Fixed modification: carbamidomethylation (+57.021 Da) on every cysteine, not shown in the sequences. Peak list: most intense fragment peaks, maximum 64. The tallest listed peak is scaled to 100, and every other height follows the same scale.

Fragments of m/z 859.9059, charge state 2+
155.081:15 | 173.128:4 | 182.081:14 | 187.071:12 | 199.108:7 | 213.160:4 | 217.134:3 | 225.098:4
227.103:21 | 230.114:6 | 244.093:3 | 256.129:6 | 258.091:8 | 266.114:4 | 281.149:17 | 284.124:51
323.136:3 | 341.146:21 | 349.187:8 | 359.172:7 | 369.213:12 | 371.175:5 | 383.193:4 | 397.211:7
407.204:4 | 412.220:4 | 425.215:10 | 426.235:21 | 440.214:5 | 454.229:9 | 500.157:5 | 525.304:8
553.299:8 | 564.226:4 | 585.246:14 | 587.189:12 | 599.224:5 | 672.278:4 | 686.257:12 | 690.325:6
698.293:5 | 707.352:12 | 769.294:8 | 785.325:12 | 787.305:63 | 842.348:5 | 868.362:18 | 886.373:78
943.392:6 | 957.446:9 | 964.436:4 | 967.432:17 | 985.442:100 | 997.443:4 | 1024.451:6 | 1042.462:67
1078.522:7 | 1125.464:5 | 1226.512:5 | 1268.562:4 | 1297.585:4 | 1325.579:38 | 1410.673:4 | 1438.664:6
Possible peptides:
1. TVSHCSDVVGPEGIVY, probability 0.99
Modifications: only the fixed ones; Chemical formula: C74H115N19O26S; Monoisotopic mass: 1717.7981 Da; Backbone bonds with an ion: 11 of 15; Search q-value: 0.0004
Fragment annotation:
155.081:15 [int GP] | 173.128:4 [a2] | 182.081:14 [y1] | 187.071:12 [int EG] | 199.108:7 [int PE-CO] | 213.160:4 [int IV] | 217.134:3 [?] | 225.098:4 [int SH]
227.103:21 [int PE] | 230.114:6 [?] | 244.093:3 [?] | 256.129:6 [?] | 258.091:8 [?] | 266.114:4 [int GPE-H2O] | 281.149:17 [y2] | 284.124:51 [int GPE]
323.136:3 [?] | 341.146:21 [int GPEG] | 349.187:8 [?] | 359.172:7 [?] | 369.213:12 [?] | 371.175:5 [?] | 383.193:4 [int VGPE] | 397.211:7 [int PEGI]
407.204:4 [b4-H2O] | 412.220:4 [?] | 425.215:10 [b4] | 426.235:21 [?] | 440.214:5 [?] | 454.229:9 [?] | 500.157:5 [int HCSD] | 525.304:8 [?]
553.299:8 [?] | 564.226:4 [?] | 585.246:14 [b5] | 587.189:12 [?] | 599.224:5 [?] | 672.278:4 [b6] | 686.257:12 [?] | 690.325:6 [?]
698.293:5 [?] | 707.352:12 [?] | 769.294:8 [b7-H2O] | 785.325:12 [?] | 787.305:63 [b7] | 842.348:5 [?] | 868.362:18 [b8-H2O] | 886.373:78 [b8]
943.392:6 [?] | 957.446:9 [a9] | 964.436:4 [?] | 967.432:17 [b9-H2O] | 985.442:100 [b9] | 997.443:4 [?] | 1024.451:6 [b10-H2O] | 1042.462:67 [b10]
1078.522:7 [?] | 1125.464:5 [?] | 1226.512:5 [?] | 1268.562:4 [b12] | 1297.585:4 [a13] | 1325.579:38 [b13] | 1410.673:4 [a14] | 1438.664:6 [b14]

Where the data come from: Material from Caenorhabditis elegans was analysed. The sample: strain: syp-4::ha(ie29); gfp::cosa-1(meIs8); genotype: HA-tagged SYP-4, GFP-tagged COSA-1; material: meiotic nuclei from germline; time: young adult (48 hours after L1); medium: peptone-enriched nematode growth medium with E. coli OP50; treatment: bait: anti-HA antibody (SYP-4::HA); extract: anti-HA immunoprecipitation, in-gel digestion. The digesting enzyme was chymotrypsin.